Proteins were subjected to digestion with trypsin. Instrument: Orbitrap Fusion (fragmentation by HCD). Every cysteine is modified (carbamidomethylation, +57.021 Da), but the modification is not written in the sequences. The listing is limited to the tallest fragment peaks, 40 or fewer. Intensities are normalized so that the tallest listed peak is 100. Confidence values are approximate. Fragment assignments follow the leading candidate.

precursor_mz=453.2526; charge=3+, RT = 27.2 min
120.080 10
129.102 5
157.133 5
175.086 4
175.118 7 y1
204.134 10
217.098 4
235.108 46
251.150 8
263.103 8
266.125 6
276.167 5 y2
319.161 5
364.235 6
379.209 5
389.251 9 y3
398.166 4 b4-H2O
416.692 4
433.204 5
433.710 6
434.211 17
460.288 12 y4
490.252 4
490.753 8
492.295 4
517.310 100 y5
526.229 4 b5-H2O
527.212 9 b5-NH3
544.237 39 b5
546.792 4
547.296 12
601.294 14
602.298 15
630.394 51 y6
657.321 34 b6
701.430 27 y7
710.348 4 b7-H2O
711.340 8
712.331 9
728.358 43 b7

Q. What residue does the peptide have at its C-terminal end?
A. R = arginine.

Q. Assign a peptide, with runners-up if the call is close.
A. KDGDQIAIGALTR [almost certain]

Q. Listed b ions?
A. b5, b6 and b7.

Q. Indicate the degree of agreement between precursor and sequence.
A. Calculated m/z: 453.2527; error: -0.1 ppm.

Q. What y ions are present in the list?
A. y1, y2, y3, y4, y5, y6 and y7.